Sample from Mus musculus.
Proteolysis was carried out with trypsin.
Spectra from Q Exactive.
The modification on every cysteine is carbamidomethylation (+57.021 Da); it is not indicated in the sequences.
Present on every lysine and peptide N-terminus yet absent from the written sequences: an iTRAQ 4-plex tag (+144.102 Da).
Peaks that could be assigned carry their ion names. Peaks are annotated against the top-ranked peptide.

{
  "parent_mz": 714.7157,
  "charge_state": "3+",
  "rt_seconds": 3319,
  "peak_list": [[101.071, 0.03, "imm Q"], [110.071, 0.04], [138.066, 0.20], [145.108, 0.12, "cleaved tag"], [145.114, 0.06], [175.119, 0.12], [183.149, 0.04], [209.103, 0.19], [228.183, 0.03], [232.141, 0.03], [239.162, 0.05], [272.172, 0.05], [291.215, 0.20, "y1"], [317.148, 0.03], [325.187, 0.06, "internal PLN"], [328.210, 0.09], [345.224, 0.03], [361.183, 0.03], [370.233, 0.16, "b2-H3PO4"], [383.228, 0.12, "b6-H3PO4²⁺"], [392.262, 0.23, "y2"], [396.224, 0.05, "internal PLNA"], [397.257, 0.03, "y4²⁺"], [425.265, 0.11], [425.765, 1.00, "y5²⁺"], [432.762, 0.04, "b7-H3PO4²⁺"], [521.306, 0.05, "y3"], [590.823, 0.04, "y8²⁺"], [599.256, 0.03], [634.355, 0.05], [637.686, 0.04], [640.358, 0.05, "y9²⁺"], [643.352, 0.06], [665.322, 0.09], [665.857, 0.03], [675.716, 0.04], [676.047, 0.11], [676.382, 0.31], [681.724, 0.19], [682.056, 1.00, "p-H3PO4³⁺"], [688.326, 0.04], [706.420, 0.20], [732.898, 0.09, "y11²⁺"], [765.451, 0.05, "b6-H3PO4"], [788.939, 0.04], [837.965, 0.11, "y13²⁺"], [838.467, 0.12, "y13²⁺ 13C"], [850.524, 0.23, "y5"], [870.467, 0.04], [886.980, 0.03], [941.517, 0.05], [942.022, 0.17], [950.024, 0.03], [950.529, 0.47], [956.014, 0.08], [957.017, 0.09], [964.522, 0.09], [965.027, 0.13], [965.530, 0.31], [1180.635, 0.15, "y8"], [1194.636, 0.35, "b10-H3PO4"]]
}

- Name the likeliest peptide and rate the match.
  S(ph)RPLNAVSQDGKETK
Reliability: almost certain, 99%

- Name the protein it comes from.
  Y-box-binding protein 3 (Ybx3, Q9JKB3), residues 328 to 342; the same sequence is also encoded elsewhere (other genes: 1).

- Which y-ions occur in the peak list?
  y1, y2, y3, y4, y5, y8, y9, y11 and y13.

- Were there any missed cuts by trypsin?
  1: after K12.

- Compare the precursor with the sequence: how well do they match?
  Theory gives m/z 714.7142; the error is then +2.1 ppm.